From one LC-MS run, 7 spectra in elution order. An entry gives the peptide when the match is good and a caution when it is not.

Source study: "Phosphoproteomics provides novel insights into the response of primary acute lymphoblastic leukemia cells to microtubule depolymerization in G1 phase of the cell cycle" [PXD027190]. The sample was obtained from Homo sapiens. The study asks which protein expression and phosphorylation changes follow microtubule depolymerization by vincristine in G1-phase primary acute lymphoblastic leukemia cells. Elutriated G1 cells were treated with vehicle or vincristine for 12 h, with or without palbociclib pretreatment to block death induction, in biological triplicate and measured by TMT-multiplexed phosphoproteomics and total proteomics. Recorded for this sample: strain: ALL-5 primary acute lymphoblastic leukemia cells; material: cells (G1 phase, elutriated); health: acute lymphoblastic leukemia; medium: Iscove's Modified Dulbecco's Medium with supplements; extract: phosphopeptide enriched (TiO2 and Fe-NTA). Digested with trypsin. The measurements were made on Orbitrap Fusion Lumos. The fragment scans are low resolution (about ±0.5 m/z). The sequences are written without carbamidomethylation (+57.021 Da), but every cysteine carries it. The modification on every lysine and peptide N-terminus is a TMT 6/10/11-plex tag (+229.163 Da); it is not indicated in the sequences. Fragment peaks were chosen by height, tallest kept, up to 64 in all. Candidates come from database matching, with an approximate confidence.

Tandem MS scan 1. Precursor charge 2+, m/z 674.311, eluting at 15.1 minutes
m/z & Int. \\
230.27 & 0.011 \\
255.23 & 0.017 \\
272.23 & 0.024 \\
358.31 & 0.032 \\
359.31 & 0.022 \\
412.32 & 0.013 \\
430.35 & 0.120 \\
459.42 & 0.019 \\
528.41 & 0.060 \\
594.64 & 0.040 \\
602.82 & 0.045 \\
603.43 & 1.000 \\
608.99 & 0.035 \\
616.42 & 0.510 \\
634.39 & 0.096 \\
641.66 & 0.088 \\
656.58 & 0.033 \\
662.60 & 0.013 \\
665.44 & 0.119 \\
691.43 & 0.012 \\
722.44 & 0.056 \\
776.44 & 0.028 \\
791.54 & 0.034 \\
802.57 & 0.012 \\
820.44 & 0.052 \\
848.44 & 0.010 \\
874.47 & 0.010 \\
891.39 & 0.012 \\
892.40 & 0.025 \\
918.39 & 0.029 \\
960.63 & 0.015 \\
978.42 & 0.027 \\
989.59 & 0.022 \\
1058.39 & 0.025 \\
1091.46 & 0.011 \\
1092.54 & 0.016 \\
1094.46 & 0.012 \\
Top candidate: QTS[Phospho]YEASPR (0.95)
Peak labels:
272.23 → y2
358.31 → b1
359.31 → y3
412.32 → y4-H2O
430.35 → y4
528.41 → b3-H3PO4
665.44 → prec-H2O++
691.43 → b4-H3PO4
722.44 → y6
791.54 → y7-H3PO4
820.44 → b5-H3PO4
892.40 → y8-H3PO4
918.39 → b5
978.42 → b7-H3PO4
989.59 → b6
1058.39 → b7-H2O

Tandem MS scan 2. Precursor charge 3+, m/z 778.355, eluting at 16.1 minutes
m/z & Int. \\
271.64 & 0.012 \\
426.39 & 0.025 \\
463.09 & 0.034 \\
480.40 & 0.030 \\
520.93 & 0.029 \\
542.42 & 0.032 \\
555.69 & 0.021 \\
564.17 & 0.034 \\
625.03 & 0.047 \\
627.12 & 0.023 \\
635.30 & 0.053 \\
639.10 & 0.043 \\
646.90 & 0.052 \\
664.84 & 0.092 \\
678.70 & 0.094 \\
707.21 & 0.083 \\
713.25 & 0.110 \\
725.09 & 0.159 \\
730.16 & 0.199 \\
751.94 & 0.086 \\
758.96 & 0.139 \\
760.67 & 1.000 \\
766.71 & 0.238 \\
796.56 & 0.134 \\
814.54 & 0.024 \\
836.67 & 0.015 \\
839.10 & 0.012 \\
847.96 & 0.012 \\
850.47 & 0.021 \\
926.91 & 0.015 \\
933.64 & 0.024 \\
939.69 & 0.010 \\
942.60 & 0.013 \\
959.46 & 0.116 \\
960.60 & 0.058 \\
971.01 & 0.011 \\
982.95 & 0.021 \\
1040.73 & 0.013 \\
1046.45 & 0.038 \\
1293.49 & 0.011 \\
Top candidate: RSS[Phospho]GATGNSCSPLNATSGSGR (0.40) / RS[Phospho]SGATGNSCSPLNATSGSGR (0.35) / RSSGAT[Phospho]GNSCSPLNATSGSGR (0.05)
Same sequence; the site is what is uncertain.
Peak labels (best match):
271.64 → b3-H3PO4++
463.09 → y5
480.40 → y10++
520.93 → b8++
564.17 → y6
678.70 → b11-H2O++
959.46 → y10
960.60 → y10 isotope
1046.45 → y11
1293.49 → y13

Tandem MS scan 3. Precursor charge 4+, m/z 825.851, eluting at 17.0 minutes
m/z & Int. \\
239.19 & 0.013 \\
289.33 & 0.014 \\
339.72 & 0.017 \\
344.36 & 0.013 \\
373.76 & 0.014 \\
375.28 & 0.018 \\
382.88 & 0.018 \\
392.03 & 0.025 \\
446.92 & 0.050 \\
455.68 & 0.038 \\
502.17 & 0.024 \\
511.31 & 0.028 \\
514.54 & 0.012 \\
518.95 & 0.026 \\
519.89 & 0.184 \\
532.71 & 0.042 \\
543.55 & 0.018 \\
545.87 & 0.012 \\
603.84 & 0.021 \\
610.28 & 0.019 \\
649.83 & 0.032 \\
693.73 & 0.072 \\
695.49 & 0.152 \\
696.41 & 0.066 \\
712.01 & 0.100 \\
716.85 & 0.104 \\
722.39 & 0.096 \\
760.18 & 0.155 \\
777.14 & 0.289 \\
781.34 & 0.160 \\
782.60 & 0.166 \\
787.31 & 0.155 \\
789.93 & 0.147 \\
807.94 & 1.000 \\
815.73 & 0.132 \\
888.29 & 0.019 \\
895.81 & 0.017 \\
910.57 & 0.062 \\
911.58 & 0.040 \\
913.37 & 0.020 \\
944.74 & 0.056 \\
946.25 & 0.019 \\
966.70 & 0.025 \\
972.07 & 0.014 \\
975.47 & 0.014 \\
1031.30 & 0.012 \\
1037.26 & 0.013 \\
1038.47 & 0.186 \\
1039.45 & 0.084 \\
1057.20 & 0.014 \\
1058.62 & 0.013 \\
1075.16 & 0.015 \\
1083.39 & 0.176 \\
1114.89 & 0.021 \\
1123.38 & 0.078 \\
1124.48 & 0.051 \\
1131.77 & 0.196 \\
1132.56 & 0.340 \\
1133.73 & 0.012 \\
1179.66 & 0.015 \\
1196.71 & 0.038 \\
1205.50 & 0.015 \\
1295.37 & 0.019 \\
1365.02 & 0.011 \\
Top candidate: QSSYSQQPYNNQGQQQNM[Oxidation]ESSGS[Phospho]QGGR (0.45) / QSSYSQQPYNNQGQQQNM[Oxidation]ESS[Phospho]GSQGGR (0.30) / QSSYSQQPYNNQGQQQNM[Oxidation]ES[Phospho]SGSQGGR (0.25)
Same sequence; the site is what is uncertain.
Peak labels (best match):
392.03 → b5++
519.89 → b7++
695.49 → b4
696.41 → b4 isotope
722.39 → y13-H2O++
782.60 → b5
815.73 → y8 or y15-NH3++
910.57 → b6
1038.47 → b7
1039.45 → b7 isotope
1083.39 → y20-H3PO4++ or y19++

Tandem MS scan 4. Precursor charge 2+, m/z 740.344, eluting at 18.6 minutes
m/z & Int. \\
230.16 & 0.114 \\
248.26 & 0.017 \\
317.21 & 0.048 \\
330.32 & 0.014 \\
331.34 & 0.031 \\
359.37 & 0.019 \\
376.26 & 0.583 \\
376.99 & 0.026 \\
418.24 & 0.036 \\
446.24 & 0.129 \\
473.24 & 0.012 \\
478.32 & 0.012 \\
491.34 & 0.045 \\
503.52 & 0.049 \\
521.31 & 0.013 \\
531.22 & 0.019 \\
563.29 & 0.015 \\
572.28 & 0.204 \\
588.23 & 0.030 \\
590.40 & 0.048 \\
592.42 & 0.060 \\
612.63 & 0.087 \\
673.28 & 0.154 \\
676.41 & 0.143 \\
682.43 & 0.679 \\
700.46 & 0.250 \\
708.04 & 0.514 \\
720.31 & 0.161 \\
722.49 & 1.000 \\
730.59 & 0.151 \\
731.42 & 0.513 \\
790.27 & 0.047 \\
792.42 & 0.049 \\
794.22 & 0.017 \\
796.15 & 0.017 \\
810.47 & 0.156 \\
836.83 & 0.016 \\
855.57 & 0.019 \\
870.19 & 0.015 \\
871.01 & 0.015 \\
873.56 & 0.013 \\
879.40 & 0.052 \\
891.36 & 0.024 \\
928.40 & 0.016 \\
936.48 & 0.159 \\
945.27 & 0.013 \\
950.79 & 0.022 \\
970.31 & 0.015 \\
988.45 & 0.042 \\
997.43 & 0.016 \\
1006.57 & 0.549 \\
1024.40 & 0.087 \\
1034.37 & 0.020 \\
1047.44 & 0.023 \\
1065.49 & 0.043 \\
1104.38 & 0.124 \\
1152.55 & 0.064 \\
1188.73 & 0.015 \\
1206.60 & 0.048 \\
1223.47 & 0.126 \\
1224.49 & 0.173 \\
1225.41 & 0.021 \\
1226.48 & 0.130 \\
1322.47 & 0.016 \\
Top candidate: SEGSMS[Phospho]TDK (0.60) / SEGS[Phospho]MSTDK (0.40)
Same sequence; the site is what is uncertain.
Peak labels (best match):
317.21 → b1
331.34 → y4-H3PO4++
376.26 → y1
418.24 → a2
446.24 → b2
491.34 → y2
572.28 → b4-H2O
590.40 → b4
592.42 → y3
731.42 → prec-H2O++
790.27 → b6-H3PO4
792.42 → y5-H3PO4
879.40 → y6-H3PO4
891.36 → b7-H3PO4
936.48 → y7-H3PO4
1006.57 → b8-H3PO4
1065.49 → y8-H3PO4
1104.38 → b8

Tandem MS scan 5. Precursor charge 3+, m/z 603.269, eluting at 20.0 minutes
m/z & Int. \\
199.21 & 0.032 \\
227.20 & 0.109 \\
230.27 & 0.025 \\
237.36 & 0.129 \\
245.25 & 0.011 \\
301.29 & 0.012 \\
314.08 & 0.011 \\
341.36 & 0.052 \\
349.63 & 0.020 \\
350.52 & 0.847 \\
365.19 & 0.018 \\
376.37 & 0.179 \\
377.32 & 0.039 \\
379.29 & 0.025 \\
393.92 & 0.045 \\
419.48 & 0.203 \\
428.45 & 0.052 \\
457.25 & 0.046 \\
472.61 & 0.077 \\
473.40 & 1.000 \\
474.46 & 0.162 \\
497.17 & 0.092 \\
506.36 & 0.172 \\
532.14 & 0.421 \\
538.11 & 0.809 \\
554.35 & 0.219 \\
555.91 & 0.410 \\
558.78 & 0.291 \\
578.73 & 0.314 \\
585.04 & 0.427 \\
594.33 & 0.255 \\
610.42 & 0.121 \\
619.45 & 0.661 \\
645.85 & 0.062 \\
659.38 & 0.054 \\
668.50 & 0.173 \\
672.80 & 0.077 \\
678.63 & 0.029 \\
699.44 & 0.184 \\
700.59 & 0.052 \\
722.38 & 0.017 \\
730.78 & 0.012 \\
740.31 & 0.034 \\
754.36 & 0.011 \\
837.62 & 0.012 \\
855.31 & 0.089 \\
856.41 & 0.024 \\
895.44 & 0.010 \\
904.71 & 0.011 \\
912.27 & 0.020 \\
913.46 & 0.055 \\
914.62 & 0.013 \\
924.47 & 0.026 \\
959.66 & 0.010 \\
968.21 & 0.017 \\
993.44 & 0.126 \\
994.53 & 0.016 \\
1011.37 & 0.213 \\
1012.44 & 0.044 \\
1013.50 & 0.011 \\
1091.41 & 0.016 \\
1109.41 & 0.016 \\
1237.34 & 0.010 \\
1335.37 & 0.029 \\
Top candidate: AQS[Phospho]GSDS[Phospho]SPEPK (0.60) / AQS[Phospho]GSDSS[Phospho]PEPK (0.20) / AQSGS[Phospho]DS[Phospho]SPEPK (0.10) / AQS[Phospho]GS[Phospho]DSSPEPK (0.05)
Same sequence; the site is what is uncertain.
Peak labels (best match):
237.36 → y2++
350.52 → y4++
376.37 → y1
377.32 → y1 isotope
379.29 → b6-H3PO4++
393.92 → y5++
419.48 → b6-H2O++
473.40 → y2
474.46 → y2 isotope
506.36 → b8-H3PO4++
578.73 → y8++
619.45 → b10-H3PO4++
659.38 → b10-H2O++
668.50 → b10++
699.44 → y4
700.59 → y4 isotope
740.31 → b5
855.31 → b6
856.41 → b6 isotope
924.47 → b7-H3PO4
1011.37 → b8-H3PO4
1012.44 → b8-H3PO4 isotope
1109.41 → b8
1335.37 → b10

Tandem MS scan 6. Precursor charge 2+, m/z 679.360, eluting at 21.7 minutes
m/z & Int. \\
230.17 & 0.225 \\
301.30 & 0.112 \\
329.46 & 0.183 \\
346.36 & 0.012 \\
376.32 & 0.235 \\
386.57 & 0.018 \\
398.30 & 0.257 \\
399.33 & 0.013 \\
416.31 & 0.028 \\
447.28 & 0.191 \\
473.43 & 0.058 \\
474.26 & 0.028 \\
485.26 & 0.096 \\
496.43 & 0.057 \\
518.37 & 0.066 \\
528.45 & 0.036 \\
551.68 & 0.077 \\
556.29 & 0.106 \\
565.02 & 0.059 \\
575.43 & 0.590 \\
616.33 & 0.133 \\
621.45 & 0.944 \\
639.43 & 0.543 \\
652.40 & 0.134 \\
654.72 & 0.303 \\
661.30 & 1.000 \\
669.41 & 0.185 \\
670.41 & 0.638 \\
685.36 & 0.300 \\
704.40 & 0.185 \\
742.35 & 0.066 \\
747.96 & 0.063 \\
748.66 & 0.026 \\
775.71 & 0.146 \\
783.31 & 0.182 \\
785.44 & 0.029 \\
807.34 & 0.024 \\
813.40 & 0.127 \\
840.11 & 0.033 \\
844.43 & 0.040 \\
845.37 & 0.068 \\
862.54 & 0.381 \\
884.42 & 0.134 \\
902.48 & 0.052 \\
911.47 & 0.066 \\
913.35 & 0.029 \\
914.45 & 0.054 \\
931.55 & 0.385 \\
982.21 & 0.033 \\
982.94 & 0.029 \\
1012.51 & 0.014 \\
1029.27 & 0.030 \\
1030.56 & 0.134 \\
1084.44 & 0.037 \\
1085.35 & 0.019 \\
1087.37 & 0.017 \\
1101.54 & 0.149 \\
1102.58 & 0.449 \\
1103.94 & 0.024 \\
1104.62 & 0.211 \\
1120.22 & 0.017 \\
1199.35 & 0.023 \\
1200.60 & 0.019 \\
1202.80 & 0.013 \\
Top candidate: VS[Phospho]SAEGAAK (0.90) / VSS[Phospho]AEGAAK (0.10)
Same sequence; the site is what is uncertain.
Peak labels (best match):
301.30 → a1
329.46 → b1
376.32 → y1
398.30 → b2-H3PO4
399.33 → b2-H3PO4 isotope
447.28 → y2
485.26 → b3-H3PO4
496.43 → b2
518.37 → y3
556.29 → b4-H3PO4
575.43 → y4
670.41 → prec-H2O++
685.36 → b5-H3PO4
704.40 → y5
742.35 → b6-H3PO4
775.71 → y6
783.31 → b5
813.40 → b7-H3PO4
844.43 → y7-H2O
845.37 → y7-NH3
862.54 → y7
884.42 → b8-H3PO4
911.47 → b7
931.55 → y8-H3PO4

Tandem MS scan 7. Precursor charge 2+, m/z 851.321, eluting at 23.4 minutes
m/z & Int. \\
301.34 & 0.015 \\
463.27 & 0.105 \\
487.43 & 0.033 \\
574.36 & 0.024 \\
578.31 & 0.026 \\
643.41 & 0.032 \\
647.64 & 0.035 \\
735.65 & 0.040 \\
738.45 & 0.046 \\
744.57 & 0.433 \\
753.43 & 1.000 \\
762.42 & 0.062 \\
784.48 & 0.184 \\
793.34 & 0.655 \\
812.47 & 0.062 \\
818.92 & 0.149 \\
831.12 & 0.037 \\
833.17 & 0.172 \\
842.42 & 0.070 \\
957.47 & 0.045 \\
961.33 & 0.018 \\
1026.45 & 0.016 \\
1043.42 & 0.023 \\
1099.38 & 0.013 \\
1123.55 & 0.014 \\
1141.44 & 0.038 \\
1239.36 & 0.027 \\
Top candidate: AWSS[Phospho]TDS[Phospho]DSSNR (0.85) / AWS[Phospho]STDS[Phospho]DSSNR (0.10)
Same sequence; the site is what is uncertain.
Peak labels (best match):
301.34 → b1
463.27 → y4
487.43 → b2
574.36 → b3
578.31 → y5
643.41 → b4-H3PO4
744.57 → b5-H3PO4
762.42 → y7-H3PO4
842.42 → b5
957.47 → b6
961.33 → y8
1026.45 → b7-H3PO4
1141.44 → b8-H3PO4
1239.36 → b8